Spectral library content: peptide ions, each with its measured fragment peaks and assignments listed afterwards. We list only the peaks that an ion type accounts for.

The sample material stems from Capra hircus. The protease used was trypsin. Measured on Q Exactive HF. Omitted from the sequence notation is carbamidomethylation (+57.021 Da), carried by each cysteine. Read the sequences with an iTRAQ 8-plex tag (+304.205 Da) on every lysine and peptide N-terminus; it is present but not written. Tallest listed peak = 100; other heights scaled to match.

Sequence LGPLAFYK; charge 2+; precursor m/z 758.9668
136.0758, int 38.6 <immonium Y>
282.1820, int 10.3 <internal-PLA>
305.2083, int 40.0 <cleaved tag>
390.2973, int 25.5 <a(1)>
418.2924, int 100.0 <b(1)>
451.3134, int 48.8 <y(1)>
475.3133, int 40.4 <b(2)>
614.3786, int 27.9 <y(2)>
657.4602, int 17.5 <a(4)>
685.4564, int 27.3 <b(4)>
728.4976, int 10.0 <a(5)>
756.4899, int 28.8 <b(5)>
761.4450, int 18.3 <y(3)>
832.4783, int 14.3 <y(4)>
875.5545, int 5.5 <a(6)>
903.5474, int 11.7 <b(6)>
1042.6245, int 6.6 <y(6)>
1099.6445, int 13.9 <y(7)>
Assignment confidence: very high

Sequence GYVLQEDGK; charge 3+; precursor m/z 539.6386
101.0708, int 18.3 <immonium Q>
102.0547, int 5.7 <immonium E>
136.0757, int 16.8 <immonium Y>
242.1494, int 5.6 <internal-LQ>
305.2074, int 9.5 <cleaved tag>
362.2286, int 46.5 <b(1)>
431.7269, int 5.0 <y(5)-H2O++>
451.3141, int 13.4 <y(1)>
497.2970, int 43.0 <a(2)>
508.3349, int 26.8 <y(2)>
525.2920, int 100.0 <b(2)>
596.3640, int 20.7 <a(3)>
623.3623, int 18.7 <y(3)>
624.3600, int 73.4 <b(3)>
734.3942, int 4.2 <y(4)-H2O>
737.4454, int 11.7 <b(4)>
752.4038, int 8.0 <y(4)>
863.4343, int 5.3 <y(5)-NH3>
865.5089, int 2.0 <b(5)>
Assignment confidence: very high

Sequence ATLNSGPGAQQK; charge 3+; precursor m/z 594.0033
101.0708, int 35.4 <immonium Q>
127.0870, int 24.9 <internal-GP-CO>
129.0659, int 10.8 <internal-GA>
155.0814, int 59.7 <internal-GP>
212.1031, int 24.9 <internal-GPG>
226.1196, int 25.2 <internal-PGA>
305.2105, int 24.3 <cleaved tag>
376.2460, int 96.7 <b(1)>
449.3006, int 10.9 <a(2)>
451.3150, int 100.0 <y(1)>
458.2681, int 11.9 <y(6)-NH3++>
459.2823, int 50.9 <b(2)-H2O>
466.7745, int 19.4 <y(6)++>
477.2954, int 69.8 <b(2)>
561.3640, int 23.4 <y(2)-H2O>
562.3546, int 46.8 <y(2)-NH3>
572.3653, int 21.9 <b(3)-H2O>
579.3773, int 36.7 <y(2)>
590.3782, int 52.9 <b(3)>
676.4280, int 9.4 <a(4)>
689.4200, int 14.9 <y(3)-H2O>
690.4136, int 31.7 <y(3)-NH3>
704.4180, int 65.8 <b(4)>
707.4297, int 19.7 <y(3)>
773.4400, int 17.7 <b(5)-H2O>
778.4652, int 11.8 <y(4)>
791.4562, int 27.7 <b(5)>
818.4695, int 9.5 <y(5)-NH3>
830.4565, int 28.2 <b(6)-H2O>
831.4550, int 32.7 <b(6)-NH3>
835.4936, int 19.1 <y(5)>
848.4749, int 77.3 <b(6)>
1002.5531, int 12.9 <b(8)>
Assignment confidence: high